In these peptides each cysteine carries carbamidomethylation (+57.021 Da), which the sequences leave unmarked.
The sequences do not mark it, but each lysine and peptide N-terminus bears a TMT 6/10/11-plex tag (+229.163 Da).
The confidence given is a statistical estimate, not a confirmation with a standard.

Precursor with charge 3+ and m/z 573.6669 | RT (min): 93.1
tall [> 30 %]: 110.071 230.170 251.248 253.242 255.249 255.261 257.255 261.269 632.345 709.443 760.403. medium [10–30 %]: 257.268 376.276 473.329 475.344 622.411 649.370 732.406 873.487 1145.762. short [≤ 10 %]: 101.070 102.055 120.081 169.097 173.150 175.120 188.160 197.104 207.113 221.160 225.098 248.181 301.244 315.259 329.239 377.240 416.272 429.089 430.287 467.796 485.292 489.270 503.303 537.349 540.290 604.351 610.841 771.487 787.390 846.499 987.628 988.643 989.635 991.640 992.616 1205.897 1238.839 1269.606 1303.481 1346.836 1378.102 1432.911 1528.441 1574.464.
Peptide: VSSEQLHSFVK, 99%
Molecular formula: C72[13C]8H129N17[15N]2O22 | Error: +1.2 ppm | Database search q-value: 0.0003 | Protein's organism: Cyprinodon variegatus
Matched peaks: y1 = 376.276 | y2 = 475.344 | y3 = 622.411 | y4 = 709.443 | y5 = 846.499 | b1 = 329.239 | b2 = 416.272 | b3 = 503.303 | b4 = 632.345 | b5 = 760.403 | b6 = 873.487 | b3-H2O = 485.292 | b8-H2O++ = 540.290 | a1 = 301.244 | a4 = 604.351 | a5 = 732.406 | immonium Q = 101.070 | immonium E = 102.055 | immonium H = 110.071 | immonium F = 120.081 | tag ion = 230.170

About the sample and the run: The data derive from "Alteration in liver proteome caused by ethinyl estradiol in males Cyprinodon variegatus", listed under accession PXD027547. The biological material was derived from Cyprinodon variegatus. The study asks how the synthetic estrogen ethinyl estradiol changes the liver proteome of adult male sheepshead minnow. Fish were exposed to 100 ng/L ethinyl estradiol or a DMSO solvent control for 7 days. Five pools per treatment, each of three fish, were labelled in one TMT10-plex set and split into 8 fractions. Sample conditions: run type: fraction series; material: liver; sex: male; TMT mix: 5 ethinyl estradiol 100 ng/L pools and 5 solvent control (DMSO) pools; time: 7 days exposure. The digest was prepared with trypsin. Acquired on LTQ Orbitrap Elite.